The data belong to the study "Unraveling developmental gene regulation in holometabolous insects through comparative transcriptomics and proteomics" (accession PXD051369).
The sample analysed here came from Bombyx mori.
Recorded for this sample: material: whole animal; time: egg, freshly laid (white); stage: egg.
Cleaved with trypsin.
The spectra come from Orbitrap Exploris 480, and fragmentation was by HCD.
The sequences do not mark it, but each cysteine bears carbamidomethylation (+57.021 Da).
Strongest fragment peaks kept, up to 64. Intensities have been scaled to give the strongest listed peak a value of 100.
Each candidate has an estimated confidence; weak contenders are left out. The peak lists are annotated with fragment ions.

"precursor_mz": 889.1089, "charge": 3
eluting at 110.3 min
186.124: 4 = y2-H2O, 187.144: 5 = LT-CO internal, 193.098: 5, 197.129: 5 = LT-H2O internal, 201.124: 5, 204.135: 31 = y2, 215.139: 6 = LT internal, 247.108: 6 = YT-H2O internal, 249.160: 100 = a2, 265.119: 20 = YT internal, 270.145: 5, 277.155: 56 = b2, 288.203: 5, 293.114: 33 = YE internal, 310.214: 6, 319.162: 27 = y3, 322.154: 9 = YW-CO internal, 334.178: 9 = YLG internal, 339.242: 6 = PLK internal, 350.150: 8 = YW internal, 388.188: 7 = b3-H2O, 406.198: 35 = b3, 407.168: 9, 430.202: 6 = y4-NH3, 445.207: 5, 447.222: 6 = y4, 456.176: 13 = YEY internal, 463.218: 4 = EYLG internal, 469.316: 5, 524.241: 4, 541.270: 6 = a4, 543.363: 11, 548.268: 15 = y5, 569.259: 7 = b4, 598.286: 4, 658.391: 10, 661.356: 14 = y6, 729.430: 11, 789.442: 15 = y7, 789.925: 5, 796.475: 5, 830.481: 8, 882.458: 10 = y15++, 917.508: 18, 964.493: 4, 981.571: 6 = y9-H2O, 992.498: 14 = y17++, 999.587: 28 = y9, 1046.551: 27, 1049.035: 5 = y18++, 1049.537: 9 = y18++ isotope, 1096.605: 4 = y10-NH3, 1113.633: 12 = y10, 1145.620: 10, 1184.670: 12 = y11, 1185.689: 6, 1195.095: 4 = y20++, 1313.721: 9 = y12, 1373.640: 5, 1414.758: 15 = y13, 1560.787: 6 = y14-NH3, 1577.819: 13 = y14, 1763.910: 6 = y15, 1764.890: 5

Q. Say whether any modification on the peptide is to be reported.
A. The answer is yes: deamidation on N20.

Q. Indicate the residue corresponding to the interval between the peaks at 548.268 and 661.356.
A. Subtraction gives 113.088, which matches the residue mass of leucine or isoleucine (L/I) (113.084).

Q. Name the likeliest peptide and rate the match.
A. LYEYLGYWYTEANPLKLTQN[+0.9840]GK (very high)

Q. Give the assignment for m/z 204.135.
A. The signal at m/z 204.135 is annotated y2: the last 2 residues (GK), charge 1+.

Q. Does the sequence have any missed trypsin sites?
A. Total missed: 1 (after K16).

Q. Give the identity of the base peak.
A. The ion at m/z 249.160 is a2, corresponding to the first 2 residues (LY), charge 1+, minus CO.

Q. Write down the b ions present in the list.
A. b2, b3 and b4.